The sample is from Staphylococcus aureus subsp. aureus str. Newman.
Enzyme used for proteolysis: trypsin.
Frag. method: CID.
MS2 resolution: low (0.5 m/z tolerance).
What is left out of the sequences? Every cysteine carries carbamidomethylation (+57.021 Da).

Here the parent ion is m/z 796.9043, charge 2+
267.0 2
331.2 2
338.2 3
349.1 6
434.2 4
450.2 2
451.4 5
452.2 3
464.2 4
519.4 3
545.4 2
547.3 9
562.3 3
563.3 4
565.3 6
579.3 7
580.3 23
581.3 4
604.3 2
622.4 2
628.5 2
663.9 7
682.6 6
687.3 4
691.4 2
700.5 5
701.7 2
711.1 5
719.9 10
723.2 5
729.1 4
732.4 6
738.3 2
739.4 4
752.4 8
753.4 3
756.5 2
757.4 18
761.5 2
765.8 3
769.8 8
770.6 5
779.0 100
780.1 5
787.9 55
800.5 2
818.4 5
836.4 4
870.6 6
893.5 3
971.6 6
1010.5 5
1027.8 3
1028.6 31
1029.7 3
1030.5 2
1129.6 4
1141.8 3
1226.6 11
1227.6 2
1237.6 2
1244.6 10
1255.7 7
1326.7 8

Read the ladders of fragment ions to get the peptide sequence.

The precursor m/z of 796.9043 at charge 2+ translates to a neutral mass of 1591.794 Da.

y series, reading in from the C-terminus, initial value water plus a proton (19.018):
y(n) 349.1: +330.1 = an unassigned stretch
y(n) 464.2: +115.1 = D
y(n) 563.3: +99.1 = V
y(n) 700.5: +137.2 = H
y(n) 757.4: +56.9 = G
y(n) 870.6: +113.2 = L/I
y(n) 971.6: +101.0 = T
y(n) 1028.6: +57.0 = G
y(n) 1141.8: +113.2 = L/I
y(n) 1255.7: +113.9 = N
y(n) 1326.7: +71.0 = A
Step from the final y ion to the whole peptide (MH+): 266.1 = a gap consistent with E + H

b ladder as read from the N-terminus, with a proton (1.007) as the base:
b2 267.0: +266.0 = a gap consistent with E + H
b3 338.2: +71.2 = A
b4 452.2: +114.0 = N
b5 565.3: +113.1 = L/I
b6 622.4: +57.1 = G
b8 836.4: +214.0 = a gap consistent with D + V, or L/I + T
b9 893.5: +57.1 = G
b10 1030.5: +137.0 = H
b11 1129.6: +99.1 = V
b12 1244.6: +115.0 = D
Delta mass, final b ion to full peptide (MH+ minus water): 330.2 = an unassigned stretch

Together the steps give [266.0 Da]ANLGTLGHVD[330.1 Da], with each open stretch written as its mass. Leu and Ile weigh the same, so both are written L.

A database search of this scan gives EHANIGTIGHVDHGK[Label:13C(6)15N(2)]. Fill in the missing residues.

EH accounts for the 266.0 gap (calc. 266.102).
HGK[Label:13C(6)15N(2)] accounts for the 330.1 gap (calc. 330.190).
The peptide's calculated mass is 1591.795 Da.

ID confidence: firm, 99%
Peaks accounted for: 267.0 = b2; 331.2 = y3-H2O; 338.2 = b3; 349.1 = y3; 434.2 = b4-H2O; 452.2 = b4; 464.2 = y4; 545.4 = y5-H2O; 547.3 = b5-H2O; 563.3 = y5; 565.3 = b5; 604.3 = b6-H2O; 622.4 = b6; 663.9 = y13 2+; 700.5 = y6; 701.7 = y6 M+1; 719.9 = b14 2+; 739.4 = y7-H2O; 757.4 = y7; 787.9 = parent-H2O 2+; 818.4 = b8-H2O; 836.4 = b8; 870.6 = y8; 893.5 = b9; 971.6 = y9; 1010.5 = y10-H2O; 1028.6 = y10; 1029.7 = y10 M+1; 1030.5 = b10; 1129.6 = b11; 1141.8 = y11; 1226.6 = b12-H2O; 1237.6 = y12-H2O; 1244.6 = b12; 1255.7 = y12; 1326.7 = y13